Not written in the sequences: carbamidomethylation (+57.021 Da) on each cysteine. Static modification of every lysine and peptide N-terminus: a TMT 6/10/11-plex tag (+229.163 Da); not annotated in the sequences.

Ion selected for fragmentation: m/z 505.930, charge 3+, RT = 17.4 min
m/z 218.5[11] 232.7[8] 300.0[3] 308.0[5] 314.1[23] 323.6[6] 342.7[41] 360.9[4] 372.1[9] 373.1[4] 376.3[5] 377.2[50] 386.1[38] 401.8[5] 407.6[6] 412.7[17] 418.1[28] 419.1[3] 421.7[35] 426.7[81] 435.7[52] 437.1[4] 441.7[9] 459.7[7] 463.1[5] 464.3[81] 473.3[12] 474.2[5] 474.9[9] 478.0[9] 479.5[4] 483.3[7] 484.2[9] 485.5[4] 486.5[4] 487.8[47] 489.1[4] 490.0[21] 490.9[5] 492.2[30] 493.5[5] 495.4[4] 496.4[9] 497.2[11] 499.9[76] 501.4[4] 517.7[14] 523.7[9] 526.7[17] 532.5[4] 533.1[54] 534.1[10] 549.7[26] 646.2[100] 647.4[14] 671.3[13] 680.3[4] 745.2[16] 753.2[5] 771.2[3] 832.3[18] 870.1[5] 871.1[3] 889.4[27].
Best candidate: PHYGSVLDNER (0.99)
Calculated monoisotopic mass: 1514.7680 Da
Cleavages seen: 8 of 10
From protein: Ras GTPase-activating-like protein IQGAP1 (IQGAP1, P46940)
Residues: 15-25
Protein's organism: Homo sapiens
Observed mass: 1514.768 Da
Residues the ladder does not order: P1-H2, N9-E10
Ions assigned:
* 232.7 = b_2^2
* 314.1 = b_3^2
* 323.6 = y_5^2
* 342.7 = b_4^2
* 377.2 = b_5-H2O^2
* 386.1 = b_5^2
* 418.1 = y_3
* 419.1 = y_3 isotope
* 426.7 = b_6-H2O^2
* 435.7 = b_6^2
* 464.3 = b_2
* 492.2 = b_7^2
* 499.9 = p-H2O^3
* 517.7 = y_9-H2O^2
* 526.7 = y_9^2
* 533.1 = y_4
* 534.1 = y_4 isotope
* 549.7 = b_8^2
* 646.2 = y_5
* 647.4 = y_5 isotope
* 671.3 = b_10^2
* 745.2 = y_6
* 771.2 = b_5
* 832.3 = y_7
* 889.4 = y_8

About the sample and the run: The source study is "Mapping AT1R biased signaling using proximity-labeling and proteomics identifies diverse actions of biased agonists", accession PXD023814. Source species: Homo sapiens. Experimental condition: material: cells (streptavidin-enriched proximity-labeled proteins); genotype: doxycycline-inducible AT1R-APEX overexpression; extract: biotin-streptavidin enrichment; method: TMT multiplexed labeling, Orbitrap. Digestion enzyme: trypsin. Acquired with CID fragmentation. Fragment masses are of low resolution, good to about 0.5 m/z.